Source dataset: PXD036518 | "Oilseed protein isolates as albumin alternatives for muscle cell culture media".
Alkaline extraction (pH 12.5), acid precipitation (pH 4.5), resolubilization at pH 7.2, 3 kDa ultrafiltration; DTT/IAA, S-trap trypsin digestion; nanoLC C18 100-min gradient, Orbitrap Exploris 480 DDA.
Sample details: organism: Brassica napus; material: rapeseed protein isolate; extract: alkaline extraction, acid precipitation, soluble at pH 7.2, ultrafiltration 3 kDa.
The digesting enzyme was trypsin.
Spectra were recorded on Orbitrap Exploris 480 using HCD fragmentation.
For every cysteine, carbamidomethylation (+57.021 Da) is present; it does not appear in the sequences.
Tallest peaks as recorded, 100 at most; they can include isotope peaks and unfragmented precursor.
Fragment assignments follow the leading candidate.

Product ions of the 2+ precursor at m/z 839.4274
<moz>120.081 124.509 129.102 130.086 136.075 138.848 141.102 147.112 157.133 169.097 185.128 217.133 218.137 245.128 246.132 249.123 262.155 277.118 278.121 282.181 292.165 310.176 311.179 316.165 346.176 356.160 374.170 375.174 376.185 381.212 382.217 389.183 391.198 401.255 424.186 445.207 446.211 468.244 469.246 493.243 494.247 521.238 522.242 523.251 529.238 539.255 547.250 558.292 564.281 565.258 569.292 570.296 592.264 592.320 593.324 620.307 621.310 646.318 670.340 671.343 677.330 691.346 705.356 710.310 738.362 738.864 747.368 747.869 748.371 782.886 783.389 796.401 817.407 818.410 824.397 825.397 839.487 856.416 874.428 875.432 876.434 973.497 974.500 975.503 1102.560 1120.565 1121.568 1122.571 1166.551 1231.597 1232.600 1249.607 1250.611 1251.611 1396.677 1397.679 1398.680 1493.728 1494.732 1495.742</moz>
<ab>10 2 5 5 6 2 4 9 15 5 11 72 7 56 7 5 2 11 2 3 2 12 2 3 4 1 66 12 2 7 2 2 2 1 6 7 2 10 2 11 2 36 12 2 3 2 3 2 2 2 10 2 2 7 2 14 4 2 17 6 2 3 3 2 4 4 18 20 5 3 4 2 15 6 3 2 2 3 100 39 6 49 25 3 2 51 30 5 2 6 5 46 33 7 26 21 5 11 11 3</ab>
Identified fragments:
120.081 → immonium F
129.102 → y1-18
130.086 → y1-17
136.075 → immonium Y
141.102 → int AP-28
147.112 → y1
157.133 → a2
169.097 → int AP
185.128 → b2
217.133 → int PF-28
218.137 → int PF-28 iso1
245.128 → int PF
246.132 → int PF iso1
249.123 → int FT
277.118 → int FE
278.121 → int FE iso1
282.181 → b3
292.165 → y2-18
310.176 → y2
311.179 → y2 iso1
316.165 → int APF
356.160 → int PFE-18
374.170 → int PFE
375.174 → int PFE iso1
376.185 → int EFV
381.212 → y3
382.217 → y3 iso1
424.186 → int FEF
445.207 → int APFE
446.211 → int APFE iso1
468.244 → y4
469.246 → y4 iso1
521.238 → int PFEF
522.242 → int PFEF iso1
523.251 → int FEFV
558.292 → b5
569.292 → y5
570.296 → y5 iso1
620.307 → int PFEFV
621.310 → int PFEFV iso1
670.340 → y6
671.343 → y6 iso1
677.330 → int PFEFVG
705.356 → b6
738.362 → y13-18(2+)
738.864 → y13-18(2+) iso1
747.368 → y13(2+)
747.869 → y13(2+) iso1
748.371 → y13(2+) iso2
782.886 → y14(2+)
783.389 → y14(2+) iso1
817.407 → y7
818.410 → y7 iso1
856.416 → y8-18
874.428 → y8
875.432 → y8 iso1
876.434 → y8 iso2
973.497 → y9
974.500 → y9 iso1
975.503 → y9 iso2
1102.560 → y10-18
1120.565 → y10
1121.568 → y10 iso1
1122.571 → y10 iso2
1231.597 → y11-18
1232.600 → y11-18 iso1
1249.607 → y11
1250.611 → y11 iso1
1251.611 → y11 iso2
1396.677 → y12
1397.679 → y12 iso1
1398.680 → y12 iso2
1493.728 → y13
1494.732 → y13 iso1
1495.742 → y13 iso2
Assignment: IAPFEFVGFTTSAYK
Est. probability: 99%
Not ruled out: -
Mods: none
Molecular formula: C82H116N16O22
Calculated mass: 1676.8450 Da
Mass error: -2.8 ppm
Matched intensity: 94%
Bond coverage: 14 of 14
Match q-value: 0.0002
Neutral mass: 1676.840 Da
Residues the ladder does not order: none